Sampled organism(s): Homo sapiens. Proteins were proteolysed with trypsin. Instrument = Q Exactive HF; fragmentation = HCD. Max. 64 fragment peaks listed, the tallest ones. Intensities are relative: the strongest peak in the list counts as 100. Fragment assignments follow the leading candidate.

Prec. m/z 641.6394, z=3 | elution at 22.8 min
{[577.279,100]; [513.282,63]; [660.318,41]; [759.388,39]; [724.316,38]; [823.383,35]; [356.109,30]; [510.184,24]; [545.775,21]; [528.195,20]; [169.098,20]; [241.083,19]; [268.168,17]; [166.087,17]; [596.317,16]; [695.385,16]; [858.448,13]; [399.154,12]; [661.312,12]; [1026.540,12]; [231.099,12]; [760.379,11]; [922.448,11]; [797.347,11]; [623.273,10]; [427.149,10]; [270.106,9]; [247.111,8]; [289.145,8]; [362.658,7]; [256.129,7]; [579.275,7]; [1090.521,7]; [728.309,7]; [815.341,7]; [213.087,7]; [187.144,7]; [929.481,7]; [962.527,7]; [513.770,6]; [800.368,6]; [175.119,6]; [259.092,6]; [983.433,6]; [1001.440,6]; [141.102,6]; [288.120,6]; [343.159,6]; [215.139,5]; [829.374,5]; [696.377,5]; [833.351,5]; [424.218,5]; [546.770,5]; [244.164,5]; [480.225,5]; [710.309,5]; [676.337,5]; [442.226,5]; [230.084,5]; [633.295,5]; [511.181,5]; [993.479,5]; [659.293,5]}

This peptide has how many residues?
Length: 18 residues.

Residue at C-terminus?
Arginine [R].

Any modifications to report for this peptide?
Yes, it bears oxidation on M13 and oxidation on M16.

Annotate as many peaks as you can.
175.119 y1
480.225 y4
577.279 y5
289.145 y5(2+)
724.316 y6
362.658 y6(2+)
823.383 y7
922.448 y8
993.479 y9
1090.521 y10
545.775 y10(2+)
259.092 b2
659.293 b6
833.351 b8
1001.440 b10
513.282 y5-CH4SO
660.318 y6-CH4SO
858.448 y8-CH4SO
929.481 y9-CH4SO
1026.540 y10-CH4SO
513.770 y10-CH4SO(2+)
241.083 b2-H2O
356.109 b3-H2O
427.149 b4-H2O
528.195 b5-H2O
728.309 b7-H2O
815.341 b8-H2O
983.433 b10-H2O
231.099 a2
141.102 internal-PA-CO
169.098 internal-PA
187.144 internal-TL-CO
215.139 internal-TL
247.111 internal-VM[+15.9949]
256.129 internal-SPA
268.168 internal-PAV
270.106 internal-DAT-H2O
288.120 internal-DAT
343.159 internal-SSPA

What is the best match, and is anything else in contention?
EEDATLSSPAVVM[+15.9949]PTM[+15.9949]GR (prob. 0.99)